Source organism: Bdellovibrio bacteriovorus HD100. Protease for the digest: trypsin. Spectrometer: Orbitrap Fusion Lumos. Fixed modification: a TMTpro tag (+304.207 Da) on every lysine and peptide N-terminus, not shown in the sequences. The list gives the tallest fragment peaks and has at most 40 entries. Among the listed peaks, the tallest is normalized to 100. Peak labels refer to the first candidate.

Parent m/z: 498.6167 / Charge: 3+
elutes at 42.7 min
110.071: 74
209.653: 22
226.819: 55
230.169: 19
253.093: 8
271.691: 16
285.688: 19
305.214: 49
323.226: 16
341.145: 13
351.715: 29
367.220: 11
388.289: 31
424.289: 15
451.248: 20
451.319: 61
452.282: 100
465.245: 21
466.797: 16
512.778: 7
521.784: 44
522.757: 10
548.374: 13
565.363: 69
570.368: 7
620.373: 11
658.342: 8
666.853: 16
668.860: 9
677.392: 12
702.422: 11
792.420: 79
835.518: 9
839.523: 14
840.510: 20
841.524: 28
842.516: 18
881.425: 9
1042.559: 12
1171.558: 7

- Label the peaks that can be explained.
  * 451.319 = y1 +K
* 565.363 = y2 +N
* 702.422 = y3 +H
* 351.715 = y3++
* 1042.559 = y7
* 521.784 = y7++
* 452.282 = b1 +F
* 620.373 = b3 +PA
* 677.392 = b4 +G
* 792.420 = b5 +D
* 465.245 = b6++ +H
* 512.778 = y7-H2O++
* 424.289 = a1
* 253.093 = int(DH)
* 341.145 = int(PAGD)
* 110.071 = H immonium
* 305.214 = intact tag

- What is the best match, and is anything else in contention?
  FPAGDHNK
Assignment confidence: 0.99

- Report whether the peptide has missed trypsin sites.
  No missed sites.

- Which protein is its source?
  DUF1585 domain-containing protein (Bd2532, Q6MK78), residues 250 to 257.

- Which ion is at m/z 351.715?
  Ion: y3++. m/z: 351.715. Corresponds to the last 3 residues (HNK), charge 2+.

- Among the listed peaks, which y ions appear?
  y1, y2, y3 and y7.